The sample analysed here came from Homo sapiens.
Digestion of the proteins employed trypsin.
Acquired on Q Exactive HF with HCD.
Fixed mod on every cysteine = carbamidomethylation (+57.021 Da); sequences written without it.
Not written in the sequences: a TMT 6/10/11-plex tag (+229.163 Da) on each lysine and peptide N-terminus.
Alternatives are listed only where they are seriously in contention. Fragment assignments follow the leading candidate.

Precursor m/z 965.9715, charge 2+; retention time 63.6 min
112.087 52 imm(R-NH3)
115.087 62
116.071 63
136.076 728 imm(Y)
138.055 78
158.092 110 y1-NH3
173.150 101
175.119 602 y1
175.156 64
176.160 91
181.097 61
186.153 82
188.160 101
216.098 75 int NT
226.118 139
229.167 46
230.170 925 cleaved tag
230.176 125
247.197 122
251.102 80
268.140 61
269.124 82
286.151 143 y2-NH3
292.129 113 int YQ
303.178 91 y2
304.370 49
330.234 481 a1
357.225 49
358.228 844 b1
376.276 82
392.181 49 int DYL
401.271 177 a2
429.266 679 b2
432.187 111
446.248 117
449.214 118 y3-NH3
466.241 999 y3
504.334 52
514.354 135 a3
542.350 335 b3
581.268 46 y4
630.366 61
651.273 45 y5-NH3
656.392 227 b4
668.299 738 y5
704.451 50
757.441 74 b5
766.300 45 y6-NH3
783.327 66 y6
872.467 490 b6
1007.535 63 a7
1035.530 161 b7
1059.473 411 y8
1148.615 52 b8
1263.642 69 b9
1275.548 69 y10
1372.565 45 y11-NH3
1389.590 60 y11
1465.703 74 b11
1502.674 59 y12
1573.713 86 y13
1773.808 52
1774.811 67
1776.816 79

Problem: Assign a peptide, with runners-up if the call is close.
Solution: QALNTDYLDSDYQR
Estimated probability: 99%
Runners-up: none close

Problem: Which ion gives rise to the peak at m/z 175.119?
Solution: mz=175.119; ion=y1; description=the last residue (R), charge 1+

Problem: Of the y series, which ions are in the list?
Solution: y1, y2, y3, y4, y5, y6, y8, y10, y11, y12 and y13.

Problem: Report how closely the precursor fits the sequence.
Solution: m/z (calc) = 965.9708; error = +0.7 ppm.

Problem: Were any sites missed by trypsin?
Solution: The peptide contains none.